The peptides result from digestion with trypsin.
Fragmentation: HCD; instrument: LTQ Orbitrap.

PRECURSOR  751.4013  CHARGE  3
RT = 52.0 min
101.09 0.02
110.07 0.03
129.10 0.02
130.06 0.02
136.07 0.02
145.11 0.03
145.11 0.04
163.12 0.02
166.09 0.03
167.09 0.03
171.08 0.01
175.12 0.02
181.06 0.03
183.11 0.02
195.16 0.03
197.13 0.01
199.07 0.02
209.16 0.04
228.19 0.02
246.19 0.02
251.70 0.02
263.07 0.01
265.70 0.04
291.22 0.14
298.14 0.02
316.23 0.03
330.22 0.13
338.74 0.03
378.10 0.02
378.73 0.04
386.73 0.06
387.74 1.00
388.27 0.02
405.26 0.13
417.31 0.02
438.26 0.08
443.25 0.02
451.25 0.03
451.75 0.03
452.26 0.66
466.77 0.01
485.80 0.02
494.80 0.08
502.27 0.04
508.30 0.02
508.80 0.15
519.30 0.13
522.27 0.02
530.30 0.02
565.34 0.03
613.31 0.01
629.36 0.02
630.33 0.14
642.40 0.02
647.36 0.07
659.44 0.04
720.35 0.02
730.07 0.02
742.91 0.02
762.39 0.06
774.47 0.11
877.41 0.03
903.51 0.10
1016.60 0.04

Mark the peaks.
387.74 b4++, 452.26 b5++, 508.80 b6++, 291.22 y1, 630.33 y4-NH3, 330.22 b3++, 519.30 y3, 405.26 y2, 774.47 b4, 903.51 b5, 647.36 y4, 762.39 y5, 502.27 y3-NH3, 378.73 b4-H2O++, 659.44 b3, 209.16 b1++, 1016.60 b6, 265.70 b2++, 877.41 y6, 565.34 b7++, 417.31 b1, 443.25 b5-H2O++, 730.07 precursor-CH4SO+++, 642.40 b3-NH3, 629.36 y4-H2O, 378.10 internal-M[Oxidation]DD, 263.07 internal-M[Oxidation]D

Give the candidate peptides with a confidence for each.
[iTRAQ4plex]-K[iTRAQ4plex]LEDEILVM[Oxidation]DDQNNK[iTRAQ4plex]
Est. probability: 0.99

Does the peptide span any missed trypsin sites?
Missed cleavages: 1; C-terminal to K1.

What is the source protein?
Myosin-11 (MYH11, P35749), residues 982 to 996.

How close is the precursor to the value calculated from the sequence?
+4.0 ppm, based on a calculated m/z of 751.3983.